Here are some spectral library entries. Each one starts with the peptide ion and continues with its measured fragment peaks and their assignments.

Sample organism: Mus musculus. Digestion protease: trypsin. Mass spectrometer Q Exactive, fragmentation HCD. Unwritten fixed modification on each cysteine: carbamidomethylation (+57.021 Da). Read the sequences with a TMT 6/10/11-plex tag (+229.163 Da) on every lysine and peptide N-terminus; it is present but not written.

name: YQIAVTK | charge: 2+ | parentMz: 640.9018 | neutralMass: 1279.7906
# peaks
(101.071, 22) [immonium Q]; (102.055, 21); (110.071, 57);
(120.081, 30); (133.043, 16); (136.075, 47) [immonium Y];
(155.126, 12); (156.122, 14); (159.091, 113);
(171.113, 14) [AV internal]; (173.149, 69); (175.119, 51);
(175.156, 39); (176.159, 55); (183.113, 12);
(186.153, 53); (187.087, 31); (188.159, 72);
(204.210, 13); (212.041, 29); (214.155, 24) [QI-CO internal];
(229.166, 20); (230.170, 1000) [whole tag]; (242.150, 20) [QI internal];
(248.180, 68); (257.879, 13); (272.172, 12);
(273.212, 15); (292.129, 26); (301.244, 12);
(313.186, 22) [QIA internal]; (313.243, 17); (315.259, 21);
(330.270, 14); (331.217, 22); (337.522, 14);
(337.675, 15); (343.254, 23); (344.124, 24);
(358.265, 36) [y1-H2O+]; (365.238, 168) [a1+]; (376.275, 271) [y1+];
(393.233, 315) [b1+]; (410.260, 27); (418.249, 13);
(425.264, 17); (433.297, 86); (447.313, 15);
(458.275, 16); (459.458, 12); (459.699, 12);
(473.328, 31); (477.323, 317) [y2+]; (477.641, 13);
(486.290, 16); (493.297, 87) [a2+]; (521.292, 505) [b2+];
(548.324, 13); (576.391, 195) [y3+]; (588.857, 19);
(606.381, 116) [a3+]; (608.888, 16); (620.324, 15);
(624.884, 91); (631.406, 12); (631.904, 16);
(632.389, 35) [prec-NH3++]; (634.375, 230) [b3+]; (644.357, 15);
(647.428, 301) [y4+]; (658.399, 17); (659.401, 18);
(660.147, 13); (660.550, 12); (661.369, 13);
(661.787, 17); (672.349, 37); (677.418, 19) [a4+];
(705.412, 348) [b4+]; (732.906, 18); (760.512, 157) [y5+];
(776.487, 26) [a5+]; (804.481, 186) [b5+]; (848.436, 22);
(870.560, 15) [y6-H2O+]; (871.544, 41) [y6-NH3+]; (888.571, 128) [y6+];
(902.485, 13); (905.528, 66) [b6+]; (923.541, 27);
(1031.100, 17); (1031.892, 14); (1033.496, 14);
(1034.306, 13); (1051.636, 75); (1105.650, 14);
(1108.661, 15); (1122.674, 113); (1123.675, 171);
(1125.684, 140)
Assignment confidence: 85%
Runners-up: YQLAVTK - 10%

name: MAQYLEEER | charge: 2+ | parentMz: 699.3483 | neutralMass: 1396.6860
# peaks
(101.071, 36) [immonium Q]; (102.055, 129) [immonium E]; (110.071, 84);
(112.087, 106) [immonium R-NH3]; (113.071, 33); (115.087, 74);
(116.071, 112); (120.081, 78); (136.076, 259) [immonium Y];
(154.061, 28); (157.108, 31) [y1-H2O+]; (158.092, 190) [y1-NH3+];
(172.071, 29); (173.149, 81); (175.119, 834) [y1+];
(176.159, 58); (186.153, 73); (188.159, 75);
(200.103, 83) [AQ internal]; (204.133, 28); (204.205, 28);
(205.097, 78); (212.041, 33); (213.087, 31);
(226.118, 33); (227.103, 32); (230.170, 1000) [whole tag];
(231.097, 29) [EE-CO internal]; (241.082, 73) [EE-H2O internal]; (242.113, 26);
(243.134, 59) [LE internal]; (248.181, 77); (249.159, 28);
(252.098, 29); (258.378, 28); (258.481, 31);
(259.092, 44) [EE internal]; (269.124, 80); (286.152, 32) [y2-H2O+];
(287.134, 80) [y2-NH3+]; (292.129, 31) [QY internal]; (301.207, 33);
(304.161, 558) [y2+]; (331.143, 28); (333.215, 192) [a1+];
(334.139, 68); (337.511, 31); (337.666, 31);
(343.254, 26); (361.210, 266) [b1+]; (363.166, 59) [AQY internal];
(376.275, 164); (388.185, 31) [YLE-H2O internal]; (393.232, 28);
(398.167, 58); (404.252, 53) [a2+]; (406.196, 27) [YLE internal];
(432.248, 194) [b2+]; (433.204, 191) [y3+]; (449.273, 42);
(459.458, 35); (459.705, 29); (489.359, 41);
(532.311, 70) [a3+]; (560.306, 491) [b3+]; (562.247, 34) [y4+];
(574.302, 26); (627.448, 27); (657.448, 28);
(661.335, 29); (661.761, 41); (667.367, 115);
(671.475, 87); (673.369, 29); (675.331, 57) [y5+];
(695.374, 105) [a4+]; (723.368, 424) [b4+]; (750.436, 30);
(808.456, 48) [a5+]; (836.453, 228) [b5+]; (838.393, 82) [y6+];
(866.467, 39); (937.499, 47) [a6+]; (949.424, 29) [y7-NH3+];
(965.493, 212) [b6+]; (966.451, 60) [y7+]; (1033.490, 30);
(1034.324, 41); (1037.490, 195) [y8+]; (1066.541, 32) [a7+];
(1094.536, 112) [b7+]; (1168.528, 122); (1222.537, 37);
(1223.557, 50); (1225.551, 66); (1239.567, 141);
(1240.566, 269); (1242.577, 283); (1242.717, 34);
(1243.574, 289)
Assignment confidence: 99%

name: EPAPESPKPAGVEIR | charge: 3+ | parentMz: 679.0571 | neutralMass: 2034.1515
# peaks
(102.055, 24) [immonium E]; (110.071, 63); (112.087, 35) [immonium R-NH3];
(115.087, 36); (116.071, 37); (141.102, 127) [PA-CO internal];
(155.126, 38); (156.113, 46); (156.123, 29);
(158.092, 99) [y1-NH3+]; (158.136, 26); (169.097, 146) [PA internal];
(173.149, 86); (175.119, 503) [y1+]; (175.156, 31);
(176.159, 71); (186.153, 48); (188.159, 59);
(199.107, 53) [PE-CO internal]; (226.118, 36) [PAG internal]; (227.102, 132) [PE internal];
(229.166, 33); (230.170, 857) [whole tag]; (248.180, 80);
(271.176, 81) [y2-NH3+]; (286.139, 33) [GVE internal]; (288.202, 825) [y2+];
(296.124, 37) [PES-H2O internal]; (297.192, 46); (314.134, 92) [PES internal];
(325.186, 31) [PAGV internal]; (331.217, 573) [a1+]; (358.209, 50);
(359.212, 1000) [b1+]; (376.275, 24); (386.259, 67);
(395.192, 37) [PAPE internal]; (454.229, 61) [PAGVE internal]; (455.317, 41) [PK internal];
(456.265, 101) [b2+]; (499.307, 97) [a3+]; (527.302, 333) [b3+];
(542.349, 47) [SPK internal]; (573.335, 53) [y5+]; (598.371, 279) [y9++];
(611.337, 29); (633.875, 109); (641.886, 323) [y10++];
(644.372, 38) [y6+]; (647.873, 289) [b8++]; (673.053, 40) [prec-H2O+++];
(706.407, 34) [y11++]; (724.397, 42) [y7-NH3+]; (725.402, 49) [a5+];
(731.917, 35) [b10++]; (740.449, 24); (741.424, 420) [y7+];
(745.928, 28) [y12-H2O++]; (746.426, 29) [y12-NH3++]; (753.397, 157) [b5+];
(754.934, 541) [y12++]; (760.427, 112) [b11++]; (768.444, 59) [PESPK internal];
(790.453, 119) [y13++]; (795.967, 60); (809.962, 84) [b12++];
(812.432, 30) [a6+]; (822.419, 32) [b6-H2O+]; (829.974, 25) [y14-H2O++];
(838.979, 506) [y14++]; (840.428, 92) [b6+]; (860.486, 56);
(874.484, 255) [b13++]; (894.495, 33); (903.498, 63);
(908.539, 68); (930.513, 23); (931.018, 41) [b14++];
(936.534, 64); (939.018, 95); (939.518, 194);
(954.505, 38); (995.569, 32); (1038.613, 24);
(1041.615, 24); (1098.684, 26) [y8+]; (1125.644, 26);
(1195.735, 113) [y9+]; (1221.668, 54); (1282.768, 60) [y10+];
(1351.734, 45); (1353.746, 37); (1389.757, 52);
(1411.804, 24) [y11+]; (1508.860, 97) [y12+]; (1518.820, 37);
(1519.821, 77); (1521.834, 58); (1522.833, 65);
(1720.904, 29)
Assignment confidence: 99%

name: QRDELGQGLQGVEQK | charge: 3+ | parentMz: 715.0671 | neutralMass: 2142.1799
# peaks
(101.071, 109) [immonium Q]; (102.055, 53) [immonium E]; (110.071, 262);
(136.076, 129); (143.118, 44); (169.133, 92);
(173.149, 94); (175.119, 140); (176.160, 61);
(186.087, 45); (188.160, 60); (197.128, 60);
(230.170, 1000) [whole tag]; (248.180, 131); (279.189, 50);
(299.673, 42); (315.181, 121) [b3++]; (330.233, 70) [a1+];
(358.228, 220) [b1+]; (376.275, 508) [y1+]; (379.703, 81) [b4++];
(380.241, 326); (415.760, 150); (464.757, 51) [b6++];
(475.297, 180); (487.308, 87) [y2-NH3+]; (489.268, 142);
(489.296, 159); (489.796, 188); (504.334, 272) [y2+];
(506.333, 69); (514.787, 115); (528.785, 119) [b7++];
(537.820, 59); (538.322, 61); (543.299, 76);
(547.297, 72); (548.781, 49) [b8-NH3++]; (557.296, 360) [b8++];
(560.342, 43); (561.356, 102); (573.357, 46);
(573.858, 47); (587.357, 52); (587.856, 110);
(589.877, 43); (592.351, 49); (596.360, 68);
(599.840, 204) [y9-NH3++]; (602.366, 183); (602.701, 355);
(613.837, 153) [b9++]; (615.365, 69) [y3-H2O+]; (622.351, 59);
(623.375, 42); (629.358, 45) [b3+]; (632.392, 196);
(633.376, 260) [y3+]; (663.870, 78); (667.394, 59);
(677.867, 205) [b10++]; (683.401, 77); (697.411, 57);
(706.375, 191) [b11++]; (709.393, 115) [prec-NH3+++]; (730.369, 50);
(731.459, 57); (732.444, 88) [y4+]; (741.374, 64) [b4-NH3+];
(741.912, 65); (759.474, 47); (762.385, 61);
(789.467, 294) [y5+]; (820.437, 44) [b13++]; (824.483, 105);
(825.989, 113); (827.427, 102); (828.512, 147);
(854.457, 48) [b5-NH3+]; (900.500, 99) [y6-NH3+]; (917.525, 85) [y6+];
(940.511, 65); (949.586, 50); (977.586, 61);
(993.038, 42); (993.534, 103); (1031.868, 43);
(1056.562, 42) [b7+]; (1071.552, 59); (1096.549, 48) [b8-NH3+];
(1113.586, 97) [b8+]; (1198.678, 85) [a9+]; (1226.669, 76) [b9+];
(1270.642, 60); (1271.646, 121); (1273.654, 89);
(1274.658, 123); (1832.023, 45); (1835.885, 48);
(1837.720, 49)
Assignment confidence: 99%